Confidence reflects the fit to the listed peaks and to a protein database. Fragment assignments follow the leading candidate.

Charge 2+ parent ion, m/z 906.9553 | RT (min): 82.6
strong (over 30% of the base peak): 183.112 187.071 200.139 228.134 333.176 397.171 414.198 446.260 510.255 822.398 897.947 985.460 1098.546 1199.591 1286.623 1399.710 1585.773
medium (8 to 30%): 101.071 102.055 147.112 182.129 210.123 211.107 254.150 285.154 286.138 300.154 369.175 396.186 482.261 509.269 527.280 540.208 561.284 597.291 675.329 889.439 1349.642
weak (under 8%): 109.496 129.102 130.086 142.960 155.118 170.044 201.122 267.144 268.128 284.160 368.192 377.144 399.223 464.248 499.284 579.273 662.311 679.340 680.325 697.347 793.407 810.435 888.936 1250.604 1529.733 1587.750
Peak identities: 147.112 -> y1, 333.176 -> y3, 446.260 -> y4, 561.284 -> y5, 675.329 -> y6, 822.398 -> y7, 985.460 -> y8, 1098.546 -> y9, 1199.591 -> y10, 1286.623 -> y11, 1399.710 -> y12, 1585.773 -> y14, 228.134 -> b2, 285.154 -> b3, 414.198 -> b4, 527.280 -> b5, 129.102 -> y1-H2O, 130.086 -> y1-NH3, 210.123 -> b2-H2O, 211.107 -> b2-NH3, 267.144 -> b3-H2O, 268.128 -> b3-NH3, 396.186 -> b4-H2O, 397.171 -> b4-NH3, 509.269 -> b5-H2O, 510.255 -> b5-NH3, 597.291 -> b6-NH3, 697.347 -> b7-H2O, 810.435 -> b8-H2O, 1349.642 -> b12-H2O, 101.071 -> a1, 200.139 -> a2, 499.284 -> a5, 897.947 -> prec-H2O++, 183.112 -> internal IS-H2O, 187.071 -> internal GE, 201.122 -> internal IS, 286.138 -> internal VGE, 300.154 -> internal GEI, 377.144 -> internal FND, 399.223 -> internal VGEI, 540.208 -> internal YFND, 102.055 -> imm E
ID: QVGEISTIYFNDIGEK
Estimated confidence: very strong
Intensity explained: 88% | Precursor neutral mass: 1811.896 Da | Residues the ladder does not order: Q1-V2, G14-E15

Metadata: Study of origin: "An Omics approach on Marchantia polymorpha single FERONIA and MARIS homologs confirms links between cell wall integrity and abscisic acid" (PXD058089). Sample: Marchantia polymorpha. Sample details: run type: fraction series; material: thallus with rhizoids; pooled conditions: Tak-1, Tak-2, Mpfer-1, Mpmri-1; extract: strong cation exchange fractionation; fraction: SCX fraction 6. The digesting enzyme was trypsin. Which instrument and fragmentation? Q Exactive Plus and HCD.